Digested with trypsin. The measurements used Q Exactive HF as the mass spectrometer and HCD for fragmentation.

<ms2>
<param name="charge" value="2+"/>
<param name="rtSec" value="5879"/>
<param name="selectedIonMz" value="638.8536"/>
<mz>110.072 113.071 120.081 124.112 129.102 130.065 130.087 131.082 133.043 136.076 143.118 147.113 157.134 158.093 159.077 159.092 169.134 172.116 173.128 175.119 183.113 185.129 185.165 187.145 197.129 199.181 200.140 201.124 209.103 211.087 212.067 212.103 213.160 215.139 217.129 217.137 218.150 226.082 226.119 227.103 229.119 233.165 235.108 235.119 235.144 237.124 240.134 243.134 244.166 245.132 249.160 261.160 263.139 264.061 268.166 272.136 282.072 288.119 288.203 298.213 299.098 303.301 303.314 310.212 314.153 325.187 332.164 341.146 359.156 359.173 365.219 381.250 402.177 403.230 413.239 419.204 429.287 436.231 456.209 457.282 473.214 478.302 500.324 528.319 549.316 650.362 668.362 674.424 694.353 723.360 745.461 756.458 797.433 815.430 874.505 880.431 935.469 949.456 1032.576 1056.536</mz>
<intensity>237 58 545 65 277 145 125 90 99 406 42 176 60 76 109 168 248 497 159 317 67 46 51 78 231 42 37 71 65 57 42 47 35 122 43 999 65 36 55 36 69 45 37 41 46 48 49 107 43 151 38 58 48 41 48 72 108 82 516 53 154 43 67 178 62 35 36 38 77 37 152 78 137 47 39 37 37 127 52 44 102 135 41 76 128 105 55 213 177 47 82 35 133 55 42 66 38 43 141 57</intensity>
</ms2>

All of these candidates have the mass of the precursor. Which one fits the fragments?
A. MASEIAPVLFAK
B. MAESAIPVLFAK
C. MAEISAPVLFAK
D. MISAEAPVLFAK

Pick D, MISAEAPVLFAK.

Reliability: 99%
Fragment assignments: 217.137: a2 | 120.081: imm. F | 129.102: y1-H2O | 674.424: y6 | 310.212: int(PVL) | 147.113: y1 | 365.219: y3 | 245.132: b2 | 1032.576: y10 | 478.302: y4 | 130.087: y1-NH3 | 745.461: y7 | 288.119: int(SAE) | 381.250: int(APVL) | 359.156: int(SAEA) | 528.319: int(PVLFA) | 201.124: y2-NH3 | 218.150: y2 | 314.153: b3-H2O | 268.166: int(APV) | 457.282: int(PVLF) | 874.505: y8 | 200.140: y2-H2O | 332.164: b3